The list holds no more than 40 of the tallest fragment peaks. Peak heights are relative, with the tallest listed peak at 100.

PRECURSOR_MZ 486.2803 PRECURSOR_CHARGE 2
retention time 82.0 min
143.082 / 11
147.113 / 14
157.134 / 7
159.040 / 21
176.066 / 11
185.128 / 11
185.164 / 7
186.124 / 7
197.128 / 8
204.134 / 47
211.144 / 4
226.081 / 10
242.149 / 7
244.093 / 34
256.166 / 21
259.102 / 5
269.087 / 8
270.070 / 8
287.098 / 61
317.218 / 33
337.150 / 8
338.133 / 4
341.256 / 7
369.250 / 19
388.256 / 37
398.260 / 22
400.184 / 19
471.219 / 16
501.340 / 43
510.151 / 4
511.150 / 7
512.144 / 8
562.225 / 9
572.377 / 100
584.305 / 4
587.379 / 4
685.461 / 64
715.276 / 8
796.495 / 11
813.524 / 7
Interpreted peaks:
572.377 → y(6)
685.461 → y(7)
287.098 → b(2)
204.134 → y(2)
501.340 → y(5)
388.256 → y(4)
317.218 → y(3)
256.166 → int(ALA)
159.040 → b(1)
400.184 → b(3)
369.250 → int(LALA)
471.219 → b(4)
147.113 → y(1)
796.495 → y(8)-17
185.128 → int(LA)
270.070 → b(2)-17
269.087 → b(2)-18
186.124 → y(2)-18
813.524 → y(8)
242.149 → int(QL)
157.134 → int(LA-28)
259.102 → a(2)
584.305 → b(5)
Match: (carb)-DQLALAIGK, probability 0.99
Mods: carbamylation on the N-terminus; Elemental formula: C42H74N12O14; Intensity explained: 78%; Cleavages seen: 8 of 8; Organism: Homo sapiens; Measured neutral mass: 970.546 Da

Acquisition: The material is from Homo sapiens. The sample: strain: NB4; material: cells; medium: RPMI-1640; method: label-free nanoLC-MS/MS, Q Exactive, Top10 HCD. Proteins were cut into peptides with trypsin. Spectra were acquired by HCD fragmentation.